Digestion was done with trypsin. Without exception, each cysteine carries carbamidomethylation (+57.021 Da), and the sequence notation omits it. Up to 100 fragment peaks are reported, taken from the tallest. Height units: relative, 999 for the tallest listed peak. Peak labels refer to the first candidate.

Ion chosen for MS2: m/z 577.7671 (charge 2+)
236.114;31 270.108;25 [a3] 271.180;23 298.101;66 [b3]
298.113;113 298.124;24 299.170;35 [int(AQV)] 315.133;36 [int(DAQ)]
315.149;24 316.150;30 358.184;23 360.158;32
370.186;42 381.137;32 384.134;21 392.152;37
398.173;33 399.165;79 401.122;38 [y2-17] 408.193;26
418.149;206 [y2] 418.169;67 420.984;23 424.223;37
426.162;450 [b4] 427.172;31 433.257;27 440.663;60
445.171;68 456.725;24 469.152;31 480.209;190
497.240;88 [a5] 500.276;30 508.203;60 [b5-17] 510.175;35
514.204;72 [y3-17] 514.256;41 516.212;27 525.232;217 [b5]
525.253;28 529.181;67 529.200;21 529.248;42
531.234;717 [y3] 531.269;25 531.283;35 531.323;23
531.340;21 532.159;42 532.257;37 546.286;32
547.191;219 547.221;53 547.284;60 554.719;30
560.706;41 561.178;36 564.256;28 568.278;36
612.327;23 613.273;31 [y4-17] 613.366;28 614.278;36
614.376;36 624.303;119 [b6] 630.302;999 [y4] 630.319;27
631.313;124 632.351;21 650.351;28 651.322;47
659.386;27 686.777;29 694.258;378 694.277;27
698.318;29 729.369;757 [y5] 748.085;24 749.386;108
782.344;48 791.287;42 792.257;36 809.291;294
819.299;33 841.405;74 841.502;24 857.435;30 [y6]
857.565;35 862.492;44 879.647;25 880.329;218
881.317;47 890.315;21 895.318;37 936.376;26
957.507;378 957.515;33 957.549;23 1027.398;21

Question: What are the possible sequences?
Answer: (-17.03)-QDAQVVLY(+79.97)R
Probability: 99%
Alternative assignments: none found

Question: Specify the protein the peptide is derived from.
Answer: DNA-dependent protein kinase catalytic subunit (PRKDC, P78527), residues 2765 to 2773.

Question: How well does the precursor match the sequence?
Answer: Taking 577.7657 as the calculated m/z, the error equals +2.4 ppm.